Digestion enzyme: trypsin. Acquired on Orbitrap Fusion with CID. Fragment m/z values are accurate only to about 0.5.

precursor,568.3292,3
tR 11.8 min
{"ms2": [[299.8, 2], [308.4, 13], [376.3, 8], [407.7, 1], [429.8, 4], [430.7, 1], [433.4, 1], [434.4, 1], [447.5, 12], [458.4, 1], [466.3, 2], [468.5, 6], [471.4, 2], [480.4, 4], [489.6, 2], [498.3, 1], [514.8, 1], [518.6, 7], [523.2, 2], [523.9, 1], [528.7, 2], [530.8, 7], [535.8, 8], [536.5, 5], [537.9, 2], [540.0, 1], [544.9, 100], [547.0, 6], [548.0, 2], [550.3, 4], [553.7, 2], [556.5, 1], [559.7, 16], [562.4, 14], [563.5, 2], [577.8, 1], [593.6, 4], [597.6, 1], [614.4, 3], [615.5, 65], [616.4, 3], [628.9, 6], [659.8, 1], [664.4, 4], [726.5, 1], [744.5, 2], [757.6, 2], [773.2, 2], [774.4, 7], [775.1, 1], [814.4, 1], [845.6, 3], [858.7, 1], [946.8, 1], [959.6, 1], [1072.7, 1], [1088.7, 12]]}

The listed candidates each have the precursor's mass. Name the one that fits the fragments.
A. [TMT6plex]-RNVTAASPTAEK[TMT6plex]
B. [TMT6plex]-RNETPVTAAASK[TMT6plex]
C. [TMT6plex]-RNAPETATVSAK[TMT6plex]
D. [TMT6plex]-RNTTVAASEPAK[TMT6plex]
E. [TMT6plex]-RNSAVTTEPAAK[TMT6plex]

[TMT6plex]-RNSAVTTEPAAK[TMT6plex], candidate E. Matched b and y ions: 6 for A, 6 for B, 7 for C, 5 for D and 20 for E.

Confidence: 0.99
Assignments:
308.4 y4^2
376.3 y1
429.8 b6^2
447.5 y2
480.4 b7^2
535.8 b8-H2O^2
544.9 b8^2
562.4 parent-H2O^3
615.5 y4
616.4 y4 M+1
628.9 b10^2
664.4 b11^2
744.5 y5
757.6 b5
845.6 y6
1088.7 b8